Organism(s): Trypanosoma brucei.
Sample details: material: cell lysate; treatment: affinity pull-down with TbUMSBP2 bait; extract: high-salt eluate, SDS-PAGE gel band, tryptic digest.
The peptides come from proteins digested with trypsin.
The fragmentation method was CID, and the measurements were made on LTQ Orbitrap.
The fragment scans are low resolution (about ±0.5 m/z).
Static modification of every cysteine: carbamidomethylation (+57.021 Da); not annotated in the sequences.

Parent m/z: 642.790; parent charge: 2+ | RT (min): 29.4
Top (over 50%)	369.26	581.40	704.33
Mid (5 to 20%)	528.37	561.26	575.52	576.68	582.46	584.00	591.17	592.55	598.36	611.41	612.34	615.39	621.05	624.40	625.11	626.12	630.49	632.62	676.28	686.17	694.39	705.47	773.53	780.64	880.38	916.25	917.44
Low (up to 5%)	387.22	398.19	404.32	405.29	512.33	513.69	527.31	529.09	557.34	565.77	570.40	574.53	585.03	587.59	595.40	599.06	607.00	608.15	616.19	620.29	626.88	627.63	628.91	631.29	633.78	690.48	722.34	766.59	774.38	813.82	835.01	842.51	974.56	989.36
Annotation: 369.26 (y3); 581.40 (y5); 694.39 (y6); 591.17 (b4); 704.33 (b5); 916.25 (b7); 686.17 (b5-H2O); 676.28 (a5); 582.46 (y5 M+1); 705.47 (b5 M+1); 917.44 (b7 M+1)
Match: CDEWIPDPPR
ID confidence: 0.90
Mods: only the fixed ones
Chemical formula: C56H81N15O18S
Calculated monoisotopic mass: 1283.5605 Da
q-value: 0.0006
Observed mass: 1283.565 Da
Order taken from the database: C1-W4, P6-D7, P8-R10